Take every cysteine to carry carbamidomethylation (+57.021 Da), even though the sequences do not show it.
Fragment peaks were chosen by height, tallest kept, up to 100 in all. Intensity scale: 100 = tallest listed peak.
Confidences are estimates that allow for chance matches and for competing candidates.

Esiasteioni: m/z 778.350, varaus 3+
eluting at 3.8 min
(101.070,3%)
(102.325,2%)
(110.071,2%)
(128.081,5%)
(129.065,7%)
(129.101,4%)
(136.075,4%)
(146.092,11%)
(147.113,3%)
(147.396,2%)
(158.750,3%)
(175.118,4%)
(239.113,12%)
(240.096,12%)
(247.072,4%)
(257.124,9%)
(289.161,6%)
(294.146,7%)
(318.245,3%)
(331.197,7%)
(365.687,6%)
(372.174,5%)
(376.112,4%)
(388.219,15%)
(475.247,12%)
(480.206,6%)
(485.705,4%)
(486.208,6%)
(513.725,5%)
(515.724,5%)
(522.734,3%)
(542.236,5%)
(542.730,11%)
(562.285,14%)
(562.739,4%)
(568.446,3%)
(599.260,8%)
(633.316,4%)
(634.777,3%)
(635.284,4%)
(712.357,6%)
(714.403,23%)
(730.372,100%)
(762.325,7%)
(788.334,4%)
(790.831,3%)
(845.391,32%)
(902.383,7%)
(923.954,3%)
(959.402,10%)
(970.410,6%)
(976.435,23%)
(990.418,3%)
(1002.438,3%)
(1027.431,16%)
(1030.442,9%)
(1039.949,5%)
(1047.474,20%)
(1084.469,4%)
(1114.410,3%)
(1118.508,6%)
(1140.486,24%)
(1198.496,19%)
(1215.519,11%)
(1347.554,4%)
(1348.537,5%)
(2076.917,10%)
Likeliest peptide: QQPPHGGGGGGGGGGGAAMDPASSGPSK
Confidence: confident
Modifications: none | Monoisotopic mass: 2332.0251 Da | Explained intensity: 77% | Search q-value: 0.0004 | Observed mass: 2332.028 Da | Order not shown by the fragments: P4-G13, P26-S27
Fragment matches:
y1	147.11
y3	331.20
y4	388.22
y5	475.25
y6	562.29
y7	633.32
y8	730.37
y8 2+	365.69
y9	845.39
y10	976.44
y11	1047.47
y12	1118.51
y25 2+	990.42
y26	2076.92
b2	257.12
b13 2+	522.73
b16	1215.52
y1-H2O	129.10
y8-H2O	712.36
y10-NH3	959.40
y10-NH3 2+	480.21
y11-NH3	1030.44
y11-NH3 2+	515.72
b2-H2O	239.11
b2-NH3	240.10
b12-NH3	970.41
b12-NH3 2+	485.71
b13-NH3	1027.43
b13-H2O 2+	513.73
b14-NH3	1084.47
b14-H2O 2+	542.24
b14-NH3 2+	542.73
b15-H2O	1140.49
b16-NH3	1198.50
b16-H2O 2+	599.26
b17-H2O 2+	634.78
a1	101.07
internal-GA	129.07
internal-MD	247.07
imm. H	110.07
b17-H2O 2+ iso1	635.28

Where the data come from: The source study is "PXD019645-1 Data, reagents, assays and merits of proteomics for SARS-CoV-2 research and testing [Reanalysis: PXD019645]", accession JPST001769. For digestion, trypsin was used. The mass spectrometer used for acquisition was Orbitrap Fusion Lumos.